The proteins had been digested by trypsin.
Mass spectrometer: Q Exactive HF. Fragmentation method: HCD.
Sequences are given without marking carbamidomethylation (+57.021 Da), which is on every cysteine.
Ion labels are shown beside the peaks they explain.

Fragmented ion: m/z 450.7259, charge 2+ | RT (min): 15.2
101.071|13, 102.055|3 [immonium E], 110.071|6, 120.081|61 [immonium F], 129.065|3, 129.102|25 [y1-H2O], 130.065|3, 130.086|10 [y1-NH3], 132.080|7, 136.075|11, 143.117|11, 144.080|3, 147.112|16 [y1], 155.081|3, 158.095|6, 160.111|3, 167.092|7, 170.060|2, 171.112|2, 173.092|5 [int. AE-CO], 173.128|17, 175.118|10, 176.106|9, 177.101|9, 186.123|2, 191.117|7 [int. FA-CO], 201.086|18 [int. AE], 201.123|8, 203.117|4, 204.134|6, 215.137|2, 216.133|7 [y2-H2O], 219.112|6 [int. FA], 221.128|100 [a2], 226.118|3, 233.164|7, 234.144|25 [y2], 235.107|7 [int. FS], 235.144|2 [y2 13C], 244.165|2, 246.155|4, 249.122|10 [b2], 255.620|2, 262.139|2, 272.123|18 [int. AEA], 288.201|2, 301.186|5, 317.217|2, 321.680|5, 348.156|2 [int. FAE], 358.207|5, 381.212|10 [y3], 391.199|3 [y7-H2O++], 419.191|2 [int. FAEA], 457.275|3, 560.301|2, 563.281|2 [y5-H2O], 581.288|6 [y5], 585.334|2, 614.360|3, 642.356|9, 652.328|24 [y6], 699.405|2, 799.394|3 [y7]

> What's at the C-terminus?
Lysine [K].

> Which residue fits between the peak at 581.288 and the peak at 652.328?
With a residue mass of 71.037, alanine (A) matches the gap of 71.040.

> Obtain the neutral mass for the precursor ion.
Computed: 899.437 Da. Method: (m/z − 1.00728) × 2.

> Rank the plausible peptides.
1) TFAEAFSK (0.99)